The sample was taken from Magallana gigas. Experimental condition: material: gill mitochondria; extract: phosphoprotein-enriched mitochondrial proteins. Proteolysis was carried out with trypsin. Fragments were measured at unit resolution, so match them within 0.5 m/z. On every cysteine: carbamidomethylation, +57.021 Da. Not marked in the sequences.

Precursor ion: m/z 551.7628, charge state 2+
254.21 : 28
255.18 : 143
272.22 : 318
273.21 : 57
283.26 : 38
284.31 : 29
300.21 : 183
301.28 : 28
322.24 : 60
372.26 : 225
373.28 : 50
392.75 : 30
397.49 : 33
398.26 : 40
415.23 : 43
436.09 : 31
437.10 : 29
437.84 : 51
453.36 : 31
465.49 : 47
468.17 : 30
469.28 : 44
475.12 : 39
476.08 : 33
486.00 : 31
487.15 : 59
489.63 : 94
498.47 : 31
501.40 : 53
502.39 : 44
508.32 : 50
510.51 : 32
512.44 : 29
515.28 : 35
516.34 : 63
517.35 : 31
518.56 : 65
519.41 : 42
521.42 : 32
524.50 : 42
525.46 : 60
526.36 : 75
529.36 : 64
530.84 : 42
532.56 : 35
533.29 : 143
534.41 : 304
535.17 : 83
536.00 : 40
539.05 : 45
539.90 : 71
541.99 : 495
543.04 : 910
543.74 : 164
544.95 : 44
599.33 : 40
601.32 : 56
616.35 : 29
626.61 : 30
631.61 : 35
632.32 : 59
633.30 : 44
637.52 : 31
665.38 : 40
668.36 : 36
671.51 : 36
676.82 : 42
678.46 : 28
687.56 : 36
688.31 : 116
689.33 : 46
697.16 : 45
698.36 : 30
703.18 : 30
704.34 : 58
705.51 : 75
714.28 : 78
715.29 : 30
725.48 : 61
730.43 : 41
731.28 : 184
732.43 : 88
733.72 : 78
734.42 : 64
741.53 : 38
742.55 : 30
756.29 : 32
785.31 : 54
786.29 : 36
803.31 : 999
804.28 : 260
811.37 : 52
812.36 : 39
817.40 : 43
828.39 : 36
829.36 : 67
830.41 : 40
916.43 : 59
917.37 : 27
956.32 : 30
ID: WLDSNDPQK
Match confidence: firm
Calculated mass: 1101.5091 Da | Precursor error: +1.8 ppm | Matched intensity: 48% | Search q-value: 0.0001
Matched peaks:
- 803.31: y7
- 543.04: precursor-H2O 2+
- 272.22: a2
- 804.28: y7 iso1
- 372.26: y3
- 731.28: b6
- 300.21: b2
- 543.74: precursor-NH3 2+
- 688.31: y6
- 732.43: b6 iso1
- 714.28: b6-NH3
- 916.43: y8
- 601.32: y5
- 785.31: y7-H2O
- 373.28: y3 iso1
- 689.33: y6 iso1
- 415.23: b3
- 828.39: b7
- 956.32: b8
- 715.29: b6-NH3 iso1
- 616.35: b5
- 917.37: y8 iso1